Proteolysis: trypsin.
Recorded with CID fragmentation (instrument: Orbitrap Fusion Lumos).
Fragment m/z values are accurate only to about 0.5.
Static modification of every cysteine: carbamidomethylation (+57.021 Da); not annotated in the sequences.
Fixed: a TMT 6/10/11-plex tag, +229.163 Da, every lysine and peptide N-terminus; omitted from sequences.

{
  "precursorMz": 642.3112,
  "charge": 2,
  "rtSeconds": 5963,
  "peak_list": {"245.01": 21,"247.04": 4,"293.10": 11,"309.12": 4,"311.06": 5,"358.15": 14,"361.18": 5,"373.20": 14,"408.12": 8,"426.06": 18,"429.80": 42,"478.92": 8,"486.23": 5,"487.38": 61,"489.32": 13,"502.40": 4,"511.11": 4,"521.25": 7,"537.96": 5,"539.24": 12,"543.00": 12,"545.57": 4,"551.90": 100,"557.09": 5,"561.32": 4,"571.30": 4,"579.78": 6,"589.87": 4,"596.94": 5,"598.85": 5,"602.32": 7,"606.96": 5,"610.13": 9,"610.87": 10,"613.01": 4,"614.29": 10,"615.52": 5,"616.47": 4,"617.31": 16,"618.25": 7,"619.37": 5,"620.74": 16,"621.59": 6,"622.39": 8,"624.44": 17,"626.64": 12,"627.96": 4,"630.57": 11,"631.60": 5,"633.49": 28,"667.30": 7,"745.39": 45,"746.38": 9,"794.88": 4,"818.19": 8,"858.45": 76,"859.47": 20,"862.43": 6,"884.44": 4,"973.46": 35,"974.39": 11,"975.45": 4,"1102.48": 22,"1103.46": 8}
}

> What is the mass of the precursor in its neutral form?
(m/z − 1.00728) × 2 = 1282.608 Da.

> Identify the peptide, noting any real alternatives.
MQQQLDEY [0.99]

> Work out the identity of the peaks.
* 293.10 = y2-H2O
* 311.06 = y2
* 361.18 = b1
* 408.12 = y3-H2O
* 426.06 = y3
* 489.32 = b2
* 521.25 = y4-H2O
* 539.24 = y4
* 617.31 = b3
* 618.25 = b3+i
* 633.49 = p-H2O^2
* 667.30 = y5
* 745.39 = b4
* 746.38 = b4+i
* 858.45 = b5
* 859.47 = b5+i
* 973.46 = b6
* 974.39 = b6+i
* 1102.48 = b7
* 1103.46 = b7+i

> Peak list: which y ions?
y2, y3, y4 and y5.

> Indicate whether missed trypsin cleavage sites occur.
None.

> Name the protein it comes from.
Prelamin-A/C (Lmna, P48678), residues 352 to 359.

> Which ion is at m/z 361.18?
The ion b1 gives the peak at m/z 361.18; it corresponds to the first residue (M), charge 1+.